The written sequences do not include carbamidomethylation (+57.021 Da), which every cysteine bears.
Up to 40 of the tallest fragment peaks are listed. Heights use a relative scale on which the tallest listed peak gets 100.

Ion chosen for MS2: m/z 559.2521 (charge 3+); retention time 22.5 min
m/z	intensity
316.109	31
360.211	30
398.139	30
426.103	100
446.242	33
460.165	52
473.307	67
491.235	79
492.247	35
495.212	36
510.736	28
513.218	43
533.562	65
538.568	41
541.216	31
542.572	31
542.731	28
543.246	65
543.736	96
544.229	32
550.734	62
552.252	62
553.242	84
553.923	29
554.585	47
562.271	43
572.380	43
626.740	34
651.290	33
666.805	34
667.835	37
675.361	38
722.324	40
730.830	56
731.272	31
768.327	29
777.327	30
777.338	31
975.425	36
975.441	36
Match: NTEDLQCY[Phospho]VKPTK
ID confidence: confident, 99%
Alternatives: n/a
PTMs: phosphorylation on Y8
Formula: C68H111N18O27PS
Explained intensity: 34%
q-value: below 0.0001
Marked peaks:
ion	m/z
b4+	460.165
y4+	473.307
y8-H2O++	543.246
y8-NH3++	543.736
y8++	552.252
precursor-H2O+++	553.242
y5+	572.380
y11-NH3++	722.324
y11++	730.830
y7+	975.441

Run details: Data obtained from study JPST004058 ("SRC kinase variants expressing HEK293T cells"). Source species: Homo sapiens. The proteins underwent trypsin digestion.